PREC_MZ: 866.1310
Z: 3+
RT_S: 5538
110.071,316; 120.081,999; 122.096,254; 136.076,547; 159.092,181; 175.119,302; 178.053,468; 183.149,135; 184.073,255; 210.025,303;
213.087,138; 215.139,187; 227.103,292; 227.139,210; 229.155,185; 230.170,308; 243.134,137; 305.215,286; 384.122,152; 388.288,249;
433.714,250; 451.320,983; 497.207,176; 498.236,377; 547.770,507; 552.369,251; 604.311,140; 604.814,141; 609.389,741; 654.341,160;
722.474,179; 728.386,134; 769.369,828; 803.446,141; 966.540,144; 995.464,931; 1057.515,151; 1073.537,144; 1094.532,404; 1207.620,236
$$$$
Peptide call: (tmtpro)-YADDPEVLFYLDELGTK(tmtpro) (confident)
PTMs: a TMTpro tag on the N-terminus and a TMTpro tag on K17
Chemical formula: C108[13C]14H184N20[15N]4O37
Calculated monoisotopic mass: 2595.3605 Da
Precursor error: +4.1 ppm
Explained intensity: 58%
Protein: Collagen alpha-6(VI) chain (Col6a6, Q8C6K9)
Position in protein: 852-868
Taxon: Mus musculus
Stretches of unproven order: Y1-D3, P5-E6, F9-L11, D12-E13
Peak labels: 451.32 y1+; 552.37 y2+; 609.39 y3+; 722.47 y4+; 966.54 y6+; 654.34 b3+; 769.37 b4+; 995.46 b6+; 1094.53 b7+; 1207.62 b8+; 213.09 DP internal; 215.14 EL-CO internal; 227.10 PE internal; 243.13 EL internal; 120.08 Imm-F; 136.08 Imm-Y; 305.22 intact tag

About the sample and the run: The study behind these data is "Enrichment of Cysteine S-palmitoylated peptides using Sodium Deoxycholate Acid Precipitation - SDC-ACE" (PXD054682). Species in the dataset: Acyrthosiphon pisum and Mus musculus. Experimental condition: material: tissue membrane protein fraction (pooled TMT mix of six tissues); tmt channels: kidney, heart, brain, liver, brown adipose tissue, white adipose tissue (2 replicates each), tissue mixture; extract: SDC-ACE enriched de-palmitoylated peptides; method: TMTpro labelling, high pH RP fractionation, Orbitrap Exploris 480, HCD; fraction: high pH fraction 04. Enzymatic digestion was performed using trypsin. Peptide fragmentation: HCD.